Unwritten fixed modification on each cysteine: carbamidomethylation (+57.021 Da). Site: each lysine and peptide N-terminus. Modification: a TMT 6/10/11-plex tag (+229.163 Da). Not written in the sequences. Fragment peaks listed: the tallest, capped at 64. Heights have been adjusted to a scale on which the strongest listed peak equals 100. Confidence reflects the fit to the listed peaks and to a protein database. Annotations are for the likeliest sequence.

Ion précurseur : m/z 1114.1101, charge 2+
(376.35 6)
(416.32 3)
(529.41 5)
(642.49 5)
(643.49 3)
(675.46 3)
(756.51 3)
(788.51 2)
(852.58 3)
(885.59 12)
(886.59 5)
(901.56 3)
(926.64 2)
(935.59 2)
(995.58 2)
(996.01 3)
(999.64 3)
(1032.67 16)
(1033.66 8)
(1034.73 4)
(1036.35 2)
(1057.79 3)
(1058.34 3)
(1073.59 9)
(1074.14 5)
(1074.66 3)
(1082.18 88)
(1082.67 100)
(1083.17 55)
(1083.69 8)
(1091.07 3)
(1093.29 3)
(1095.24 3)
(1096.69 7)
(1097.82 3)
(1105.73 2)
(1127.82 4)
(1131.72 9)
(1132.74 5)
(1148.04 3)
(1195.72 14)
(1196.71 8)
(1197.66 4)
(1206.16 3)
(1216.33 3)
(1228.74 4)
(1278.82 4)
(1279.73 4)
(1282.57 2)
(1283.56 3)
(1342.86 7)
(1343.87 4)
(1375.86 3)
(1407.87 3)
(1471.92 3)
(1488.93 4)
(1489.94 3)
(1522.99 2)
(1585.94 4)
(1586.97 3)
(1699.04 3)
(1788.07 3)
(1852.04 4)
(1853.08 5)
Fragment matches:
y1 +K: 376.35
y5: 852.58
y6 +F: 999.64
y8 +PV: 1195.72
y9 +F: 1342.86
y11 +NE: 1585.94
y12 +L: 1699.04
b1 +W: 416.32
b2 +L: 529.41
b3 +L: 642.49
b4 +N: 756.51
b5 +E: 885.59
b6 +F: 1032.67
b8 +PV: 1228.74
b9 +F: 1375.86
b10 +I: 1488.93
b13 +TM[+15.9949]D: 1852.04
b5 isotope: 886.59
b6 isotope: 1033.66
y8 isotope: 1196.71
y9 isotope: 1343.87
b10 isotope: 1489.94
y11 isotope: 1586.97
b13 isotope: 1853.08
Best match: WLLNEFPVFITM[+15.9949]DK
Posterior probability: 99%
Modifications: oxidation on M12 | Formula: C101[13C]8H165N19[15N]2O26S | Mass error: -4.8 ppm | Explained intensity: 26% | Bond coverage: 10 of 13 | Protein match: Contactin-1 (Cntn1, P12960) | Species: Mus musculus | Precursor neutral mass: 2226.206 Da | Stretches of unproven order: P7-V8, T11-D13

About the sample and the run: The sample was prepared from Mus musculus. The study asks whether the schizophrenia-associated A391T variant of the manganese transporter SLC39A8 changes protein N-glycosylation in the brain, using homozygous knock-in mice compared with wild type. Cortex N-glycopeptides from several mice were enriched, TMT-labelled, pooled and fractionated by high-pH reversed phase. These runs are fractions of one multiplexed pool. The peptides result from digestion with trypsin. MS instrument: Orbitrap Fusion Lumos | fragmentation: CID. Low-resolution MS/MS; allow 0.5 m/z on fragment masses.